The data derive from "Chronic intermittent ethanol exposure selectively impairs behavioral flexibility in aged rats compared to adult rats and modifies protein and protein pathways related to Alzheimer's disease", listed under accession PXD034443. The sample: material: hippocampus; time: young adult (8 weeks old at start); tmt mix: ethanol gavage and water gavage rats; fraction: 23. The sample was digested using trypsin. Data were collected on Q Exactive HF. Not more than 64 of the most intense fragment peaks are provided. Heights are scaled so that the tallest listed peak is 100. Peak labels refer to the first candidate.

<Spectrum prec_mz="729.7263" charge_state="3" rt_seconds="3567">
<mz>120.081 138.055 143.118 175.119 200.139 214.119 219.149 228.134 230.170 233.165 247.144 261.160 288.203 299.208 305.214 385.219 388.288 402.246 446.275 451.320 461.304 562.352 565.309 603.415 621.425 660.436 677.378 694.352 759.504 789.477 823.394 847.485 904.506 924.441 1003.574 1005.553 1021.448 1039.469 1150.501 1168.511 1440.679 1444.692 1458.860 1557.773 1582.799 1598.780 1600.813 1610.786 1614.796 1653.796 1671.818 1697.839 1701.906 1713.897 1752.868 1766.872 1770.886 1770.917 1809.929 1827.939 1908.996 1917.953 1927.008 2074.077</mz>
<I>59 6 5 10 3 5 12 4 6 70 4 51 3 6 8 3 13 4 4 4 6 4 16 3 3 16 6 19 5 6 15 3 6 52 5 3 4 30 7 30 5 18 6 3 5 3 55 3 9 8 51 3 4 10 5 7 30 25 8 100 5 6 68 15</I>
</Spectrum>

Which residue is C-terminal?
Arginine [R].

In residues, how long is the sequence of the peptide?
16 residues.

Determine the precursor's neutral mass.
The expression (m/z − 1.00728) × 3 evaluates to 2186.157 Da.

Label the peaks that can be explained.
175.119 → y1 +R
288.203 → y2 +L
402.246 → y3 +N
565.309 → y4 +Y
694.352 → y5 +E
823.394 → y6 +E
924.441 → y7 +T
1039.469 → y8 +D
1168.511 → y9 +E
1600.813 → y10 +K[+304.2071]
1713.897 → y11 +I
1770.917 → y12 +G
1827.939 → y13 +G
1927.008 → y14 +V
2074.077 → y15 +F
261.160 → b2 +IF
385.219 → y3-NH3
1150.501 → y9-H2O
1582.799 → y10-H2O
1809.929 → y13-H2O
1908.996 → y14-H2O
233.165 → a2
200.139 → int. NL-CO
214.119 → int. VGG
219.149 → int. FV-CO
228.134 → int. NL
247.144 → int. FV
562.352 → int. K[+304.2071]E
603.415 → int. GIK[+304.2071]
660.436 → int. GGIK[+304.2071]
677.378 → int. K[+304.2071]ED
120.081 → F immonium
305.214 → intact tag

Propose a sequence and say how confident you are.
1. IFVGGIK[+304.2071]EDTEEYNLR (0.99)